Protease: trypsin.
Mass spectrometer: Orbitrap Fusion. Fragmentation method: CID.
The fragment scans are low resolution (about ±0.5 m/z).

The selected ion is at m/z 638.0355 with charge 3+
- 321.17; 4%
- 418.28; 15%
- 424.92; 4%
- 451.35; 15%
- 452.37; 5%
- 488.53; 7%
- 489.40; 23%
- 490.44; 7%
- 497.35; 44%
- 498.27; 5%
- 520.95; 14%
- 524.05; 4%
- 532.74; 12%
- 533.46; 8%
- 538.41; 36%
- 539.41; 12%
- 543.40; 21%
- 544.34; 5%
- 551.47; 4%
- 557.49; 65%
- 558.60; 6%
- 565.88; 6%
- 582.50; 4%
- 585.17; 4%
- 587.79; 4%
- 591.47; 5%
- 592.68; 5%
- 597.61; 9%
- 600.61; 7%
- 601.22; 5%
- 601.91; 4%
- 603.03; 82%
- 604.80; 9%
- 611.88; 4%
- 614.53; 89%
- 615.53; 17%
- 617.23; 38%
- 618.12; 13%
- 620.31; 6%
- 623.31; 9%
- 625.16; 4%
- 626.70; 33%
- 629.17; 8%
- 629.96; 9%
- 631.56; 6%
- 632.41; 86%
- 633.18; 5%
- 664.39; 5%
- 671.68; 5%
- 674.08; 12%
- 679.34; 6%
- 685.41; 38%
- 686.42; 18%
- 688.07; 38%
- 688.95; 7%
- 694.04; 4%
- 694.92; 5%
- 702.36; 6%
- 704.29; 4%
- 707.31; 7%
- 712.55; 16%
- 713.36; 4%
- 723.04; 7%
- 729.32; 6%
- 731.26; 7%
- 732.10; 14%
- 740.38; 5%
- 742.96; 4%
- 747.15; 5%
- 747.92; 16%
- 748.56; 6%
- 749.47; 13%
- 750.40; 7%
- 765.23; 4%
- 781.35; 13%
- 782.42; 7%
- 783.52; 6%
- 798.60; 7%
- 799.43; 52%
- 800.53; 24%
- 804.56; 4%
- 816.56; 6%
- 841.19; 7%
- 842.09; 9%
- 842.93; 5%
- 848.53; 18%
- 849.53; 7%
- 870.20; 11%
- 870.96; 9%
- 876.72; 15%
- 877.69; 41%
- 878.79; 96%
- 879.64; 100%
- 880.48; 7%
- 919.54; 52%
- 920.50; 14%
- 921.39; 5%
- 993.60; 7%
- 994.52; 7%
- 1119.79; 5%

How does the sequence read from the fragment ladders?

Precursor (3+) at m/z 638.0355: neutral mass 1911.085 Da.

Beginning at water plus a proton (19.018), read the y ions from the C-terminus:
y1 451.35: +432.33 = K(+304.21)
y2 538.41: +87.06 = S
y3 685.41: +147.00 = F
y4 799.43: +114.02 = N
y5 993.60: +194.17 = H(+57.02)
Gap from the last y ion to MH+: 918.49 = residues not identified by this step

b series, N-terminal end first, starting from the mass of a proton (1.007):
b1 418.28: +417.27 = L/I with the terminal +304.21
b2 489.40: +71.12 = A
b4 749.47: +260.07 = a gap, perhaps E + M, or F + L/I, or L/I + M(+15.99), or P + Y
b5 848.53: +99.06 = V
b6 919.54: +71.01 = A

Together the steps give [+304.2071]-LA[260.07 Da]VAH[+57.0215]NFSK[+304.2071], with each open stretch written as its mass. Read L as L or I.

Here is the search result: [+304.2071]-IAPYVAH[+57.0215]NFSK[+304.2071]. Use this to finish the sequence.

PY accounts for the 260.07 gap (calc. 260.116).
Its calculated mass is 1911.086 Da, and the precursor gives 1911.085.

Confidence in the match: fairly high
Interpreted peaks: 418.28 b1+, 451.35 y1+, 452.37 y1+ 13C, 489.40 b2+, 490.44 b2+ 13C, 497.35 y5++, 532.74 y6++, 538.41 y2+, 539.41 y2+ 13C, 557.49 b7++, 614.53 b8++, 632.41 prec-H2O+++, 685.41 y3+, 686.42 y3+ 13C, 688.07 b9++, 712.55 y9++, 747.92 y10++, 749.47 b4+, 750.40 b4+ 13C, 781.35 y4-H2O+, 799.43 y4+, 800.53 y4+ 13C, 848.53 b5+, 849.53 b5+ 13C, 919.54 b6+, 920.50 b6+ 13C, 993.60 y5+